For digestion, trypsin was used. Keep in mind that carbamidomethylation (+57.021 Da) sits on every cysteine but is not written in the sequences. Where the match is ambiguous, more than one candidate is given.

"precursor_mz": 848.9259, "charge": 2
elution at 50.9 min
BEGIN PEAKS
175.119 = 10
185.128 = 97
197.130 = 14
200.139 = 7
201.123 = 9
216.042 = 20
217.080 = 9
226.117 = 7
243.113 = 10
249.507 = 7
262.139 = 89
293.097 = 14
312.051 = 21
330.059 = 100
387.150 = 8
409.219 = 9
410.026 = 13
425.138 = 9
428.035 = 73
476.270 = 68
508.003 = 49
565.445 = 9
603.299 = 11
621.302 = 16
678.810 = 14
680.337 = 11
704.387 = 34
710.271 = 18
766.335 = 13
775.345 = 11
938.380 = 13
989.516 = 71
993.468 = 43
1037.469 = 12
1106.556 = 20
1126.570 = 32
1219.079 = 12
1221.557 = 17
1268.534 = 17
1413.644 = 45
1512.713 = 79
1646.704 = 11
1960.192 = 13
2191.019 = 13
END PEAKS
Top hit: AIVGDDHGLDIDTLDK
P(correct): 99%
PTMs: none; Matched intensity: 55%; Cleavages seen: 10 of 15; Precursor neutral mass: 1695.837 Da; Residues whose order the peaks leave open: A1-I2, G8-D10, T13-L14, D15-K16
Fragment matches: 185.128: b2+ | 217.080: DT internal | 262.139: y2+ | 387.150: VGDD internal | 425.138: GDDH internal | 476.270: y4+ | 621.302: y11++ | 678.810: y12++ | 704.387: y6+ | 989.516: y9+ | 993.468: b10+ | 1106.556: b11+ | 1126.570: y10+ | 1221.557: b12+ | 1413.644: y13+ | 1512.713: y14+